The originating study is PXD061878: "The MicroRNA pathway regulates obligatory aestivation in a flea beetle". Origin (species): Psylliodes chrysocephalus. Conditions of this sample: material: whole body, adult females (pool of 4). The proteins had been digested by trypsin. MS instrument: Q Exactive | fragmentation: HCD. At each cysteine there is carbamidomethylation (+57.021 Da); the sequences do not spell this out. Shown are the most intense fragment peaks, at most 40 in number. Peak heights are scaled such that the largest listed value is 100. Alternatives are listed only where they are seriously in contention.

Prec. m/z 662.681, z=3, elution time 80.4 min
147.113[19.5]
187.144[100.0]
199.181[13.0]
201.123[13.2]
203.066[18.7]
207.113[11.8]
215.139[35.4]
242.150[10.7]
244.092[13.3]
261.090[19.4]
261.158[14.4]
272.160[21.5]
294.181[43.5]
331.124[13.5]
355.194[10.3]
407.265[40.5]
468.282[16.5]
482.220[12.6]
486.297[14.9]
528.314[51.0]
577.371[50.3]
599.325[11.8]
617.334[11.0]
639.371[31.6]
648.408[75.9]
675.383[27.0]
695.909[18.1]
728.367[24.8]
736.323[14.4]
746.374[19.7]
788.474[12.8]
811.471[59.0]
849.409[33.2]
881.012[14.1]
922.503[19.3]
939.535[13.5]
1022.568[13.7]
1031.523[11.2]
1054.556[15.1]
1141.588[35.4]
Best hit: TLTGLMEVSDQYAGILFK (secure, 99%)
Mods: none; Molecular formula: C90H144N20O28S; Monoisotopic mass: 1985.0180 Da; Intensity explained: 72%; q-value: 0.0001; Protein: Vitellogenin (PSYICH_LOCUS4159, A0A9P0GA57); Protein's organism: Psylliodes chrysocephalus; Observed mass: 1985.021 Da
Assignments: {"y1": 147.113, "a2": 187.144, "int SD": 203.066, "b2": 215.139, "int AGI": 242.150, "int DQ": 244.092, "int ME": 261.090, "int LF": 261.158, "int LTG": 272.160, "y2": 294.181, "int SDQ": 331.124, "b4-18": 355.194, "y3": 407.265, "b5-18": 468.282, "b5": 486.297, "y5": 577.371, "b6-18": 599.325, "b6": 617.334, "y6": 648.408, "b7-18": 728.367, "b7": 746.374, "y7": 811.471, "y8-17": 922.503, "y8": 939.535, "y9": 1054.556, "y10": 1141.588}